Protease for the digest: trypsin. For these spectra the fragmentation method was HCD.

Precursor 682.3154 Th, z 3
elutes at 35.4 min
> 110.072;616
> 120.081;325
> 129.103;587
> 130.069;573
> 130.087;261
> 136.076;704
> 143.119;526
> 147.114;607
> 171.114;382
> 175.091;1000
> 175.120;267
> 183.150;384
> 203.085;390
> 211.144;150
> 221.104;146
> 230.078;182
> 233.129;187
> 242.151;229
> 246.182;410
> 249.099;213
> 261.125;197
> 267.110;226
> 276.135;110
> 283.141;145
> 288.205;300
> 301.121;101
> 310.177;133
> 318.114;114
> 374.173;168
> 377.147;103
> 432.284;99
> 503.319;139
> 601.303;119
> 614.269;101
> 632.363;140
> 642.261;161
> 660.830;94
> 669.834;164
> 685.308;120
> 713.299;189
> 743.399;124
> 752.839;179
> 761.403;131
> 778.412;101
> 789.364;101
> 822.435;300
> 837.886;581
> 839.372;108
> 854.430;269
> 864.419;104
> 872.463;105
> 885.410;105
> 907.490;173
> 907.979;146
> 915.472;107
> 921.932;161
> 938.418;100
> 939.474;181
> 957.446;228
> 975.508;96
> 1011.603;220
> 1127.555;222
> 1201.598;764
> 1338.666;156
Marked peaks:
175.091 → a2+
1201.598 → y11+
110.072 → immonium H
147.114 → y1+
129.103 → y1-H2O+
246.182 → y2+
203.085 → b2+
120.081 → immonium F
130.087 → y1-NH3+
957.446 → y17++
669.834 → y12++
921.932 → y16++
1338.666 → y12+
632.363 → y6+
503.319 → y5+
761.403 → y7+
743.399 → y7-H2O+
601.303 → y11++
318.114 → b3+
864.419 → y15++
377.147 → internal DNF
432.284 → y4+
975.508 → y9+
660.830 → y12-H2O++
Peptide matches: {"MADNFQHPEDVEEASVVK": 0.99}
Elemental formula: C87H133N23O32S
Precursor error: +1.8 ppm
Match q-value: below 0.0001
Neutral mass: 2043.924 Da
Order not shown by the fragments: N4-Q6, P8-E9, D10-V11, S15-V16